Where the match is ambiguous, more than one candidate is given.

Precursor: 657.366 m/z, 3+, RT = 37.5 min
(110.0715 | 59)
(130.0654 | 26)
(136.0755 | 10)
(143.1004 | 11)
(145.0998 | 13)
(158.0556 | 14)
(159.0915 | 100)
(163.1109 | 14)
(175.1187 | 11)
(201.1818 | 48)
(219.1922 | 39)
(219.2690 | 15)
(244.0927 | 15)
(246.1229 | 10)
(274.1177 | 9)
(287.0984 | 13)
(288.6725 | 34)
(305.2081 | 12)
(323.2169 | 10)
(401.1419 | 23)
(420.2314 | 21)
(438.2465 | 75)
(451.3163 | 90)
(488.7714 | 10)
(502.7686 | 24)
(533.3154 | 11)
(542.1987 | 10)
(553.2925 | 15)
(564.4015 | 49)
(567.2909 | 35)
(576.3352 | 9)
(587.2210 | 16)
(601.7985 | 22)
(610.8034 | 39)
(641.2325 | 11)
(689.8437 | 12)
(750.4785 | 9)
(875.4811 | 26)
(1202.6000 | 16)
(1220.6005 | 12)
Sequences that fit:
1. [iTRAQ8plex]-RDIADEESWIK[iTRAQ8plex], 99%
PTMs: an iTRAQ 8-plex tag on the N-terminus and an iTRAQ 8-plex tag on K11; Elemental formula: C73[13C]14H140N22[15N]2O27; Calculated monoisotopic mass: 1969.0730 Da; Intensity explained: 56%; Bonds covered: 7 of 10; Protein match: Spectrin alpha chain (C7M84_018870, A0A3R7LUE4); Protein positions: 1719-1729; Termini: one end was not made by the enzyme
Peak assignments:
ion	m/z
W immonium	159.0915
int SW-CO	246.1229
int SW	274.1177
b2++	288.6725
b5++	438.2465
y1+	451.3163
b6++	502.7686
y2+	564.4015
b7++	567.2909
b2+	576.3352
b8-H2O++	601.7985
b8++	610.8034
y3+	750.4785
b5+	875.4811
b8-H2O+	1202.6000
b8+	1220.6005

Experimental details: Biological source: Penaeus vannamei. Conditions of this sample: material: hepatopancreas; treatment: white spot syndrome virus infection; time: 12 h post infection. The protease here was trypsin. Spectrometer: Q Exactive HF.